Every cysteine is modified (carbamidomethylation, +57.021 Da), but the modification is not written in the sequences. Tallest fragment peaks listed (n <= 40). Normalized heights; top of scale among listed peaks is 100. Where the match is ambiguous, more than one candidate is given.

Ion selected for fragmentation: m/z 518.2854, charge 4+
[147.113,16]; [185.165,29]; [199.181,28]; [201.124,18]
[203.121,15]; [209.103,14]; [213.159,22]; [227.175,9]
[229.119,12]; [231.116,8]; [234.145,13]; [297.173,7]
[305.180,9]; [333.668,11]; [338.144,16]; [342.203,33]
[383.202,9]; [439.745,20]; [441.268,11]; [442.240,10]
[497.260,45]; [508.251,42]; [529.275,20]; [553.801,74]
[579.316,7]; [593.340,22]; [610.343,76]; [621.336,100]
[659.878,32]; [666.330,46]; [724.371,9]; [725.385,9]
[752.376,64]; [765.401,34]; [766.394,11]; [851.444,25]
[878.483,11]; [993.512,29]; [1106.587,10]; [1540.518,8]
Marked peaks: y1 147.11, y2 234.15, y3 305.18, y4 442.24, y5 529.28, y6 666.33, y6++ 333.67, y7 765.40, y7++ 383.20, y8 878.48, y8++ 439.75, y9 993.51, y9++ 497.26, y10 1106.59, y10++ 553.80, y11++ 610.34, y12++ 659.88, b2 209.10, b3 338.14, b5 508.25, b6 621.34, b7 752.38, b8 851.44, a6 593.34, int(VL-CO) 185.17, int(LL-CO) 199.18, int(LD-CO) 201.12, int(MV-CO) 203.12, int(VL) 213.16, int(LL) 227.18, int(LD) 229.12, int(MV) 231.12, int(LLD) 342.20, int(VLLD) 441.27
Suggested sequence: AHELGLMVLLDIVHSHASK
Probability correct: 99%
Next best: none found
PTMs: none; Elemental formula: C92H152N26O26S; Monoisotopic mass: 2069.1092 Da; Matched intensity: 95%; Bonds covered: 16 of 18; Protein match: 1,4-alpha-glucan branching enzyme (PSYICH_LOCUS12677, A0A9P0GJT3); Location: 270-288; Taxon: Psylliodes chrysocephalus; Measured neutral mass: 2069.112 Da

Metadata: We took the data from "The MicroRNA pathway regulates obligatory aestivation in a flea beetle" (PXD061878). This sample is of Psylliodes chrysocephalus origin. The sample: material: whole body, adult females (pool of 4). Peptides were produced with trypsin as the protease. Setup: Q Exactive, HCD.